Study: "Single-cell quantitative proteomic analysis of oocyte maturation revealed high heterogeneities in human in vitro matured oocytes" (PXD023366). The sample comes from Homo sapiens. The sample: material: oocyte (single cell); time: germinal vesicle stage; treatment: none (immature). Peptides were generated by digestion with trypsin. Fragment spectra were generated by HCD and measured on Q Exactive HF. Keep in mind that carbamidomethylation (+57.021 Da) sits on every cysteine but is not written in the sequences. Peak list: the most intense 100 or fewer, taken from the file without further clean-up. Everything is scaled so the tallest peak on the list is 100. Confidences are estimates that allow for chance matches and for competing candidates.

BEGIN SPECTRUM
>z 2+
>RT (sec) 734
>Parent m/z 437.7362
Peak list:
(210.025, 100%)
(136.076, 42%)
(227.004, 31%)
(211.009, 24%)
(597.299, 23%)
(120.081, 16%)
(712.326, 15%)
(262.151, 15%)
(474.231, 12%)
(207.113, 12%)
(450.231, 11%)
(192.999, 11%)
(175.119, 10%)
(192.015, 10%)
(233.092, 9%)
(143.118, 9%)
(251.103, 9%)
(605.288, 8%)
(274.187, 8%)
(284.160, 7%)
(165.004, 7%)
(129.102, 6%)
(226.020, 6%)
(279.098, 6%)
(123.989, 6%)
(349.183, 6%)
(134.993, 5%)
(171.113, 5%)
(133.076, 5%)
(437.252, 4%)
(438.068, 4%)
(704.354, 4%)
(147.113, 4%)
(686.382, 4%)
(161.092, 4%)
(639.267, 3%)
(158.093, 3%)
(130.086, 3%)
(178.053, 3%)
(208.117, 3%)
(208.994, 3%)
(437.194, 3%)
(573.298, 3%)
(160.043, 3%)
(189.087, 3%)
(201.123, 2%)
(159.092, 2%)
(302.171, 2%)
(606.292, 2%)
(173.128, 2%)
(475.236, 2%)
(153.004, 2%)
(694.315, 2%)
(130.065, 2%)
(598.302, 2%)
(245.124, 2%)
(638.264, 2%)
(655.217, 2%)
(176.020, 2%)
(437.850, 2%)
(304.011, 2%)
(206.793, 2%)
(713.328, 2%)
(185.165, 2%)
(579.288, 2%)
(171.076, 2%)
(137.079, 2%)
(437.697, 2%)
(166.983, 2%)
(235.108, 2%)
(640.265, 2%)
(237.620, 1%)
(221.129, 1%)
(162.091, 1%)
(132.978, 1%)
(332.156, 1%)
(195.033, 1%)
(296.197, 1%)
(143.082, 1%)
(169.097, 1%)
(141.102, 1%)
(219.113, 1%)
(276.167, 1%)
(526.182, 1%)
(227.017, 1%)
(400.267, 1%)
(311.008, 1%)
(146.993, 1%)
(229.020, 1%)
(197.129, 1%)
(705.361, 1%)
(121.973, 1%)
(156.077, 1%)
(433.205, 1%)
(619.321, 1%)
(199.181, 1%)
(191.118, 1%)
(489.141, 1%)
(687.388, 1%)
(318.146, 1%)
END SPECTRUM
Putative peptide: TSLVPDSR, probable
PTMs: none
Formula: C36H63N11O14
Calculated monoisotopic mass: 873.4556 Da
Precursor error: +2.6 ppm
Matched intensity: 12%
Bond coverage: 5 of 7
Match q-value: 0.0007
Protein: Arf-GAP domain and FG repeat-containing protein 2 (AGFG2, O95081)
Residues: 119-126
Protein's organism: Homo sapiens
Order not shown by the fragments: T1-S2, P5-D6
Labelled peaks: 175.12 -> y1 +R, 262.15 -> y2 +S, 474.23 -> y4 +PD, 237.62 -> y4^2+, 573.30 -> y5 +V, 686.38 -> y6 +L, 189.09 -> b2 +TS, 302.17 -> b3 +L, 158.09 -> y1-NH3, 245.12 -> y2-NH3, 171.08 -> b2-H2O, 284.16 -> b3-H2O, 161.09 -> a2, 475.24 -> y4 13C, 687.39 -> y6 13C